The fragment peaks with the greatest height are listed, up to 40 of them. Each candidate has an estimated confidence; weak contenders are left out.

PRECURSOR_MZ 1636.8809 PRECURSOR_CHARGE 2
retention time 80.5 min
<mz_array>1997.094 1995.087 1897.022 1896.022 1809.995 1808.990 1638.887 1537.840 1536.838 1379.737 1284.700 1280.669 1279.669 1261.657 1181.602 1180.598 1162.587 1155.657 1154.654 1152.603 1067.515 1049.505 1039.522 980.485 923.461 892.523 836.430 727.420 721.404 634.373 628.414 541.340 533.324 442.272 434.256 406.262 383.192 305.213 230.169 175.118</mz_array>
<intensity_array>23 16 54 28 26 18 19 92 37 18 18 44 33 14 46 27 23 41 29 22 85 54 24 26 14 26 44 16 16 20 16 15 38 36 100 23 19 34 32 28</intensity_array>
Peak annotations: 175.118 -> y(1) | 628.414 -> y(5) | 892.523 -> y(7) | 1154.654 -> y(9) | 1536.838 -> y(13) | 434.256 -> b(1) | 533.324 -> b(2) | 634.373 -> b(3) | 721.404 -> b(4) | 836.430 -> b(5) | 923.461 -> b(6) | 980.485 -> b(7) | 1067.515 -> b(8) | 1180.598 -> b(9) | 1279.669 -> b(10) | 1049.505 -> b(8)-H2O | 1162.587 -> b(9)-H2O | 1261.657 -> b(10)-H2O | 406.262 -> a(1) | 1039.522 -> a(8) | 1152.603 -> a(9) | 383.192 -> internal-PGVE | 305.213 -> intact tag | 1155.657 -> y(9) iso1 | 1280.669 -> b(10) iso1
Best hit: (+304.21)-EVTSDSGSIVVSGLTPGVEYVYTIQVLR
Probability: 0.99
Molecular formula: C140[13C]7H239N33[15N]2O48
Monoisotopic mass: 3271.7512 Da
Intensity explained: 65%
Cleavages seen: 15 of 27
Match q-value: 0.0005
Protein: Fibronectin (FN1, P02751)
Residues: 1130-1157
Protein's organism: Homo sapiens
Precursor neutral mass: 3271.747 Da

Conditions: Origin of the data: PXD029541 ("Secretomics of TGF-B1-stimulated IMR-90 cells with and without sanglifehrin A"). The sample comes from Homo sapiens. Experimental condition: strain: IMR-90; material: lung fibroblast culture supernatant (secretome); method: TMT multiplexed, Orbitrap Fusion Lumos; extract: tryptic peptides. Digestion of the proteins employed trypsin.